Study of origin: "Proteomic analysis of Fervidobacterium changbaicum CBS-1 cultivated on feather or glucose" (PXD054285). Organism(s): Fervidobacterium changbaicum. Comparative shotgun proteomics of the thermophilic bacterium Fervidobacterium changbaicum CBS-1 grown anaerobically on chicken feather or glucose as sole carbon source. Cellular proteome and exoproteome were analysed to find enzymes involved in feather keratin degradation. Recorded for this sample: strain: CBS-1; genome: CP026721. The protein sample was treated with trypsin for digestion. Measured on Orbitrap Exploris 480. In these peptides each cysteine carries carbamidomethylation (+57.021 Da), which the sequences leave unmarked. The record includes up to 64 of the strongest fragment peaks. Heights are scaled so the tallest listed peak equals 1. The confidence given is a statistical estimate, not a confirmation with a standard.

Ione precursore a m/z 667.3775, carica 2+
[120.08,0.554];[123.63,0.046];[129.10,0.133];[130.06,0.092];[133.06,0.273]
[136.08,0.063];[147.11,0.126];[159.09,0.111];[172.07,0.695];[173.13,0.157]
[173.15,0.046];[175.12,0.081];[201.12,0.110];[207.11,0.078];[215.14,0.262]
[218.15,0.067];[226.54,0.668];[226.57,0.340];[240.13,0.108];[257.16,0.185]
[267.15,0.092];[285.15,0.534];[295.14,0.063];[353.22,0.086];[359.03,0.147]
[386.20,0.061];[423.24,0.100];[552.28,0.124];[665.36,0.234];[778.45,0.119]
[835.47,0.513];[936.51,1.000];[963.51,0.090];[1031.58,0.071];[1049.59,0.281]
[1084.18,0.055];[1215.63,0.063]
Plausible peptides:
1) GNLLTGIIEFTR (confidence 0.99)
PTMs: none | Chemical formula: C60H100N16O18 | Calculated monoisotopic mass: 1332.7402 Da | Precursor mass error: +0.2 ppm | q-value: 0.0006 | Protein: Ribonuclease R (rnr, A0AAE5XC99) | Neutral mass: 1332.740 Da | Stretches of unproven order: G1-N2, F10-T11
Identified fragments: y8 (936.51), b2 (172.07), imm. F (120.08), b3 (285.15), y7 (835.47), y9 (1049.59), internal-LT (215.14), y5 (665.36), a3 (257.16), y4 (552.28), y6 (778.45), y3 (423.24), b3-H2O (267.15), y1 (175.12), y9-H2O (1031.58)